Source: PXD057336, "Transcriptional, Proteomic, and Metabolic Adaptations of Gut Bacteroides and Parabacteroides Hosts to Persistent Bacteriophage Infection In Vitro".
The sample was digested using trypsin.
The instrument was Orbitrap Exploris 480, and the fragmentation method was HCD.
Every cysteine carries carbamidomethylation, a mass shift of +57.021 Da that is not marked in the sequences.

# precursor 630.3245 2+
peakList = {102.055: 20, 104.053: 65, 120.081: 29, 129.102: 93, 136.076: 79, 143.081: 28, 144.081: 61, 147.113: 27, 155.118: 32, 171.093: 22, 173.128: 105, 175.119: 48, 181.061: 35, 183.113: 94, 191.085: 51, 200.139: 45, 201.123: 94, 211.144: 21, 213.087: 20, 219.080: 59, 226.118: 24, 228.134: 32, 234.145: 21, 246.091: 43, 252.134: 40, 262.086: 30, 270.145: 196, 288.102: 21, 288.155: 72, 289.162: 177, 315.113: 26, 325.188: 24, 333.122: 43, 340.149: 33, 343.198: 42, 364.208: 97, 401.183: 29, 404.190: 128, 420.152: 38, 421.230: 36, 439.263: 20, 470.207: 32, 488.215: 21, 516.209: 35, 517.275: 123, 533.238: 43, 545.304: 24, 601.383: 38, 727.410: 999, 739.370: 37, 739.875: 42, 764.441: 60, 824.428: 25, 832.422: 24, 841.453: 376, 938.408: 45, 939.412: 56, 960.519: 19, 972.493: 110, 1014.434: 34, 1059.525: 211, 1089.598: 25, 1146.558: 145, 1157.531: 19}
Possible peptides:
1. LSSMNPLLDGGR (very strong)
Modifications: none; Precursor error: +0.4 ppm; Backbone bonds with an ion: 9 of 11; Measured neutral mass: 1258.634 Da; Residues whose order the peaks leave open: P6-L7
Explained peaks: 727.410 [y7] | 841.453 [y8] | 1059.525 [y10] | 270.145 [b3-H2O] | 289.162 [y3] | 1146.558 [y11] | 404.190 [y4] | 517.275 [y5] | 972.493 [y9] | 173.128 [a2] | 364.208 [y7++] | 201.123 [b2] | 183.113 [b2-H2O] | 288.155 [b3] | 104.053 [immonium M] | 219.080 [SM internal] | 191.085 [SM-CO internal] | 175.119 [y1] | 533.238 [b5] | 246.091 [MN internal] | 333.122 [SMN internal] | 420.152 [SSMN internal] | 421.230 [y8++] | 516.209 [b5-NH3] | 401.183 [b4-H2O] | 315.113 [SMN-H2O internal] | 824.428 [y8-NH3] | 325.188 [NPL internal] | 211.144 [PL internal]